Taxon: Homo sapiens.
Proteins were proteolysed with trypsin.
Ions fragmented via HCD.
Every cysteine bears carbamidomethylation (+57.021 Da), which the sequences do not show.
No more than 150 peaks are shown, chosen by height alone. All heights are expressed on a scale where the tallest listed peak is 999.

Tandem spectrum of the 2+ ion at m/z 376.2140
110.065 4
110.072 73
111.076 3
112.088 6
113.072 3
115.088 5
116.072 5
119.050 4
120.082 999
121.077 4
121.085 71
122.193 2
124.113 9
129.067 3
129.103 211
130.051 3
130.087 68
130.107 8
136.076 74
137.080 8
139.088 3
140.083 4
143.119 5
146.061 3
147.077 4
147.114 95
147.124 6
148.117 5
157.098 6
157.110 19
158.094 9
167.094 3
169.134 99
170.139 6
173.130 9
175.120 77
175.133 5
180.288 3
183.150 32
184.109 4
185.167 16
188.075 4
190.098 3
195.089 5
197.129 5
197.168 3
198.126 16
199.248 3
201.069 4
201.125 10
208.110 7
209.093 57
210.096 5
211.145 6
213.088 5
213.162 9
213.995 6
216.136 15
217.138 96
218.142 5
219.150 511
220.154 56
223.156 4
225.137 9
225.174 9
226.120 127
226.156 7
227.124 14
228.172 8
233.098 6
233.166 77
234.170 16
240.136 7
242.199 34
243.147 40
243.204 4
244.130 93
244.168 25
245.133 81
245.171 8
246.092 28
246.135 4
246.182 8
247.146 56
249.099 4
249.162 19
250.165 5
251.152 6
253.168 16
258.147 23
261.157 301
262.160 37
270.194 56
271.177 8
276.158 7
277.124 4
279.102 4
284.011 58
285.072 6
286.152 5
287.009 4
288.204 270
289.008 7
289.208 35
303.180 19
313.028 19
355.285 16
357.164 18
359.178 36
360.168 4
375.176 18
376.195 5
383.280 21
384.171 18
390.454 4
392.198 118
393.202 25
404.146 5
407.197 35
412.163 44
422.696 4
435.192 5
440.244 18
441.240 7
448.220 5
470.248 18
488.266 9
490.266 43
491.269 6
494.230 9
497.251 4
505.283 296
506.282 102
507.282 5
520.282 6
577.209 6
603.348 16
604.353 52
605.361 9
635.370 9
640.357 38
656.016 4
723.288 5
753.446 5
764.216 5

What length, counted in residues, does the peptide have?
It has 6 residues.

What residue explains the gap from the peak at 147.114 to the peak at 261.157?
The residue mass of asparagine (N) is 114.043, which matches the gap of 114.043.

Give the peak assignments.
F immonium (120.082), a2 (219.150), y2 (261.157), y4 (505.283), y1-H2O (129.103), y3 (392.198), y4 13C (506.282), LM-CO internal (217.138), y1 (147.114), y2-NH3 (244.130), LM internal (245.133), F immonium 13C (121.085), y1-NH3 (130.087), a2 13C (220.154), b2 (247.146), y5 (604.353), y2-H2O (243.147), y2 13C (262.160), LMN internal (359.178), MN internal (246.092), y3 13C (393.202), VL-CO internal (185.167), VL internal (213.162), y5 13C (605.361), y1-H2O 13C (130.107), LM-CO internal 13C (218.142), y1 13C (148.117), y4 13C2 (507.282), LM internal 13C (246.135)

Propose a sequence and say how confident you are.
{"FVLMNK": "very strong, 99%"}

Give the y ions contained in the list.
y1, y2, y3, y4 and y5.

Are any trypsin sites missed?
Zero.